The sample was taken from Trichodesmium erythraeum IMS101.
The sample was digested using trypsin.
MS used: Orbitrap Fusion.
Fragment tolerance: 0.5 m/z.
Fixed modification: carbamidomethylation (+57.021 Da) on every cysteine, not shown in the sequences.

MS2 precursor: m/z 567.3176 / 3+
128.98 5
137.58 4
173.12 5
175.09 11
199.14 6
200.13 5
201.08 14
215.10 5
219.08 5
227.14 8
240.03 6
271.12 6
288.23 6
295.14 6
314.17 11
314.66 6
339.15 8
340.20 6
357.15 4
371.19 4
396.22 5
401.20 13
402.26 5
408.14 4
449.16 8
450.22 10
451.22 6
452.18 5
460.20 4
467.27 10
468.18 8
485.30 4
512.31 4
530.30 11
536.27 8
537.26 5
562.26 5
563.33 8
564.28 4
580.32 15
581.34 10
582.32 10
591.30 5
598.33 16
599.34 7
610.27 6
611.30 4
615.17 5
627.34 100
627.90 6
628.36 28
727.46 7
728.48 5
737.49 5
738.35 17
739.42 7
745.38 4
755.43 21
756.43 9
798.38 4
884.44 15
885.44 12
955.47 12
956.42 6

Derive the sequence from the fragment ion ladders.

Precursor m/z 567.3176 at 3+ works out to 1698.931 Da neutral mass.

In the y series, reading runs from the C-terminus and begins at water plus a proton (19.018):
y1 175.09: +156.07 = R
y2 288.23: +113.14 = L/I
y3 401.20: +112.97 = L/I
y4 530.30: +129.10 = E
y5 627.34: +97.04 = P
y6 755.43: +128.09 = K/Q
y7 884.44: +129.01 = E
y8 955.47: +71.03 = A
Final y -> MH+: 744.47 = an unassigned stretch

Beginning at a proton (1.007), read the b ions from the N-terminus:
b ion 485.30: +484.29 = an unassigned stretch
b ion 598.33: +113.03 = L/I
b ion 745.38: +147.05 = F

These singly charged ions give only part of the sequence: {484.29}LFAE(K/Q)PELLR. Read L as L or I.

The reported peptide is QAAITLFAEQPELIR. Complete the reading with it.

484.29 = QAAIT (calculated 484.265)
The whole peptide comes to 1698.930 Da, against 1698.931 measured.

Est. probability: 99%
Annotation: 175.09 -> y1, 201.08 -> y3++, 288.23 -> y2, 314.17 -> y5++, 401.20 -> y3, 467.27 -> b5-H2O, 485.30 -> b5, 512.31 -> y4-H2O, 530.30 -> y4, 580.32 -> b6-H2O, 598.33 -> b6, 627.34 -> y5, 737.49 -> y6-H2O, 738.35 -> y6-NH3, 739.42 -> y6-NH3 M+1, 745.38 -> b7, 755.43 -> y6, 756.43 -> y6 M+1, 798.38 -> b8-H2O, 884.44 -> y7, 955.47 -> y8, 956.42 -> y8 M+1